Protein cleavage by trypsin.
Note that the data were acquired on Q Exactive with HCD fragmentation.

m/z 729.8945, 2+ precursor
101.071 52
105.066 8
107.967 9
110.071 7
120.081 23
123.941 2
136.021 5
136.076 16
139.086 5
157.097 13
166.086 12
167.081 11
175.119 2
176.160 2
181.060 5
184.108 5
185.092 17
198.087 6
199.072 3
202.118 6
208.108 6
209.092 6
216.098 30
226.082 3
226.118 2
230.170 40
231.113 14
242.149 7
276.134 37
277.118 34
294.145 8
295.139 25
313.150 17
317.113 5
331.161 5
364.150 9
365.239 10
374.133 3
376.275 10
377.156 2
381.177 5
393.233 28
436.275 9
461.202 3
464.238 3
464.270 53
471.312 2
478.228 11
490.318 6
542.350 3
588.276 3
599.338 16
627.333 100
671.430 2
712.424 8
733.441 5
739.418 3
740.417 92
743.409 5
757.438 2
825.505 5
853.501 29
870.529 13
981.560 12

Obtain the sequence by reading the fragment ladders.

The precursor sits at m/z 729.8945 with charge 2+, so the neutral mass is 1457.774 Da.

y ladder from the C-terminus, baseline water + proton = 19.018:
y1 166.086: +147.068 = F
y2 294.145: +128.059 = Q
y3 381.177: +87.032 = S
y4 478.228: +97.051 = P
The last y ion falls 980.55 short of MH+, which corresponds to an open gap

b ions in order from the N-terminus, measured from a proton (1.007):
b1 393.233: +392.226 = Y with the terminal +229.16
b2 464.270: +71.037 = A
b3 627.333: +163.063 = Y
b4 740.417: +113.084 = L/I
b5 853.501: +113.084 = L/I
b6 981.560: +128.059 = Q

The spectrum matches [TMT6plex]-YAYLLQPSQF, whose calculated mass is 1457.776 Da. Telling L from I takes more than these masses.

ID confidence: 0.99
Fragment annotation:
* 166.09 = y1
* 294.15 = y2
* 381.18 = y3
* 478.23 = y4
* 393.23 = b1
* 464.27 = b2
* 627.33 = b3
* 740.42 = b4
* 853.50 = b5
* 981.56 = b6
* 276.13 = y2-H2O
* 277.12 = y2-NH3
* 364.15 = y3-NH3
* 461.20 = y4-NH3
* 588.28 = y5-H2O
* 365.24 = a1
* 436.28 = a2
* 599.34 = a3
* 712.42 = a4
* 825.51 = a5
* 157.10 = internal PS-CO
* 167.08 = internal PS-H2O
* 185.09 = internal PS
* 198.09 = internal SQ-H2O
* 216.10 = internal SQ
* 226.12 = internal QP
* 242.15 = internal LQ
* 295.14 = internal QPS-H2O
* 313.15 = internal QPS
* 101.07 = Q immonium
* 120.08 = F immonium
* 136.08 = Y immonium
* 230.17 = intact tag